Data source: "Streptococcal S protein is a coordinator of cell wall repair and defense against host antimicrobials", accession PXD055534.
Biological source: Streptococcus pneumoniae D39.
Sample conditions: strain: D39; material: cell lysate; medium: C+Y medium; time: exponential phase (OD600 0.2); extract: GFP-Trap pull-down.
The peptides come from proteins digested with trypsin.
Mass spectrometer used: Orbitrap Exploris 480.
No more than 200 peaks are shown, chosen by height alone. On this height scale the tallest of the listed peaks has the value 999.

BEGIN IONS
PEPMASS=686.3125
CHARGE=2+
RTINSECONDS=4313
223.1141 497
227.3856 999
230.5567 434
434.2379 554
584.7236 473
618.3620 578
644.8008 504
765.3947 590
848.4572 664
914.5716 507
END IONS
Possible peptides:
1. DSQEFM[Oxidation]AITSAR, 90%
Calculated monoisotopic mass: 1370.6136 Da
Precursor error: -2.3 ppm
Cleavages seen: 3 of 11
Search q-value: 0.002
Protein: Proline--tRNA ligase (proS, Q04MI4)
Residues: 206-217
Fragment annotation: 848.4572 [y8-CH4SO]; 765.3947 [y7]; 618.3620 [y6]; 434.2379 [y4]